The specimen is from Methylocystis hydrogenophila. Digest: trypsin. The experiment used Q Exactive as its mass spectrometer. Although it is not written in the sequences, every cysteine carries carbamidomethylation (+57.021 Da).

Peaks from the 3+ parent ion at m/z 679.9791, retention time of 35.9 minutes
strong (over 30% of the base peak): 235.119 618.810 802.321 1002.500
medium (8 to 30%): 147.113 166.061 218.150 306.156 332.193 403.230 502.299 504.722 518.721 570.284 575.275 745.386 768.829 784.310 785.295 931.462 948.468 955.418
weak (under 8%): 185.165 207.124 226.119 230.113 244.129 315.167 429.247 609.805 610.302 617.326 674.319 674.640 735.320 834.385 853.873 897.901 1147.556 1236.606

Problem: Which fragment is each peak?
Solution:
y1 +K	147.113
y2 +A	218.150
y3 +N	332.193
y4 +A	403.230
y5 +V	502.299
y6 +D	617.326
y7 +Q	745.386
y8 +W	931.462
y9 +A	1002.500
y10^2+ +H	570.284
y11 +P	1236.606
y11^2+	618.810
y16^2+	897.901
y17^2+ +D	955.418
b2 +KD	244.129
b7	802.321
b9^2+ +PH	518.721
b15^2+	853.873
y3-17	315.167
y11-18^2+	609.805
y11-17^2+	610.302
b2-18	226.119
b7-18	784.310
b7-17	785.295
internal PH-28	207.124
internal PH	235.119
internal PHA	306.156
internal PHAWQD	735.320

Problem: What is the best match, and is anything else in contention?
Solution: KDEEGQDPHAWQDVANAK
Match probability: 0.99
Competing matches: none found

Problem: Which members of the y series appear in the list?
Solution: y1, y2, y3, y4, y5, y6, y7, y8, y9, y10, y11, y16 and y17.

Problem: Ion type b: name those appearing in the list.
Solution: b2, b7, b9 and b15.